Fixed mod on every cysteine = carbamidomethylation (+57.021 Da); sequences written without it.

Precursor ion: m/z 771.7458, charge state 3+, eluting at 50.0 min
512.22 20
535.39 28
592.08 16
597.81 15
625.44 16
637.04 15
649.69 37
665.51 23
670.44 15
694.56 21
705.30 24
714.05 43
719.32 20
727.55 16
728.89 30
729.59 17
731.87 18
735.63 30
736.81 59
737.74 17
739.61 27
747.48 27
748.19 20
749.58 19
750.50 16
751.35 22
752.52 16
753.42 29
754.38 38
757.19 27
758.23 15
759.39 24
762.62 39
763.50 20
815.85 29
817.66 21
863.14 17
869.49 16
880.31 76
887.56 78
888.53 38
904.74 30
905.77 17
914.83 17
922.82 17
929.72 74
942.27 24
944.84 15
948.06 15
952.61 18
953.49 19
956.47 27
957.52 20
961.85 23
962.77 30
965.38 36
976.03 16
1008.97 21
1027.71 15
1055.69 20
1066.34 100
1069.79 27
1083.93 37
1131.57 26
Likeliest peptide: IFEKPDILLLDEPTNAIDEK
Estimated confidence: 0.99
Other possibilities: nothing close
Modifications: none; Elemental formula: C105H169N23O35; Calculated monoisotopic mass: 2312.2151 Da; Mass error: +0.2 ppm; Cleavages seen: 8 of 19; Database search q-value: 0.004; From protein: Uncharacterized ABC transporter ATP-binding protein YybJ (yybJ, P37494); Position in protein: 143-162; Taxon: Bacillus subtilis; Peptide ends: one end was not made by the enzyme
Peak annotations: 887.56: y8, 714.05: b12++, 762.62: b13++, 888.53: y8 isotope, 649.69: b11++, 1083.93: b19++, 962.77: y17++, 535.39: b9++, 1069.79: b9, 956.47: b8, 1131.57: y10, 957.52: b8 isotope, 592.08: b10++

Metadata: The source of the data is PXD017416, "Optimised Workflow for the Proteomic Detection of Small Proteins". The sample was sourced from Bacillus subtilis subsp. subtilis str. 168. Proteins were cut into peptides with trypsin. Fragmentation mode: CID. Fragment m/z values are accurate only to about 0.5.